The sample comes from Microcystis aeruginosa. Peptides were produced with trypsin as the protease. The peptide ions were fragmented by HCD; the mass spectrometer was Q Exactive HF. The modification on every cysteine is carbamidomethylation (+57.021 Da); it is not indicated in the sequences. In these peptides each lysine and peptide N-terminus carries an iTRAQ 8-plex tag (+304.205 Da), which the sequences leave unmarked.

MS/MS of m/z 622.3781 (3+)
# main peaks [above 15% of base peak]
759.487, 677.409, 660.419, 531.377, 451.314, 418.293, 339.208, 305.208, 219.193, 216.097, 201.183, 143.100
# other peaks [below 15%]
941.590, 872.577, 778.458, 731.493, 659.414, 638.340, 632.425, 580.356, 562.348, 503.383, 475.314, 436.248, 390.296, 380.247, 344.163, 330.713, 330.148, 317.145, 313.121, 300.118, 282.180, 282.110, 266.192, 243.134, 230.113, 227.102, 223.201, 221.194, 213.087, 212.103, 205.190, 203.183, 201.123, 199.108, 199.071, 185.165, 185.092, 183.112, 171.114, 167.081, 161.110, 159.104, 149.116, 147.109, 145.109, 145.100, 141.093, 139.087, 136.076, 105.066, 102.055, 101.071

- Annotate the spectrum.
  y(1) +K 451.314 | y(2) +E 580.356 | y(3) +P 677.409 | y(3)^2 339.208 | y(4) +T 778.458 | b(1) +L 418.293 | b(2) +L 531.377 | b(3) +E 660.419 | b(4) +V 759.487 | b(5) +I 872.577 | y(2)-H2O 562.348 | b(6)-H2O 941.590 | a(1) 390.296 | a(2) 503.383 | a(3) 632.425 | a(4) 731.493 | int. TP-CO 171.114 | int. IS-H2O 183.112 | int. TP 199.108 | int. IS 201.123 | int. QT-H2O 212.103 | int. SQ 216.097 | int. PE 227.102 | int. QT 230.113 | int. LE 243.134 | int. SQT 317.145 | imm. Q 101.071 | imm. E 102.055 | tag ion 305.208

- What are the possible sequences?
  LLEVISQTPEK
Confidence: 99%